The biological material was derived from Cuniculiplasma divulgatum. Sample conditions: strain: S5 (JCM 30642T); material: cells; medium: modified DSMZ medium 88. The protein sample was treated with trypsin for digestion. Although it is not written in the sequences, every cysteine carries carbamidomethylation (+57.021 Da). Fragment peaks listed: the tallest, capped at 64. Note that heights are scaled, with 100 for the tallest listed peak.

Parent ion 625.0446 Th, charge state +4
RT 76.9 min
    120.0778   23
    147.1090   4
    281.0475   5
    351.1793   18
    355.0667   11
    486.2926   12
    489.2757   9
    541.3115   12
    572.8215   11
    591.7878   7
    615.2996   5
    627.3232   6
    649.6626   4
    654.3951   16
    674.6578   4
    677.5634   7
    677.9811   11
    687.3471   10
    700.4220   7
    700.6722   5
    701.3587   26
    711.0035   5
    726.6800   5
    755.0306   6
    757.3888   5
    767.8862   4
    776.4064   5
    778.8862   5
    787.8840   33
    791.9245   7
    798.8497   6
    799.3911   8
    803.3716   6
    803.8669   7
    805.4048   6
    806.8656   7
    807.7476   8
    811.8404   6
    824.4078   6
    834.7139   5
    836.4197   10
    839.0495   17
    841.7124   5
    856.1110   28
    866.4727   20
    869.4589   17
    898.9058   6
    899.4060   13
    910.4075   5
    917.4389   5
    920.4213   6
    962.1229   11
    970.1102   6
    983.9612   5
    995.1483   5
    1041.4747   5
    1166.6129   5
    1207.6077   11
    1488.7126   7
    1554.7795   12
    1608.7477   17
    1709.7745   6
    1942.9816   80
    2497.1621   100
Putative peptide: FSSPELDLPVDGVMALSPDLNSR plus a calcium ion in place of two protons (+37.947 Da), site not determined
Probability correct: 0.40
Neutral mass: 2496.149 Da
Fragment ions: y4 = 489.2757; y6 = 701.3587; y6^2 = 351.1793; y15 = 1608.7477; b16 = 1709.7745; y17-NH3^2 = 910.4075; parent = 2497.1621; immonium F = 120.0778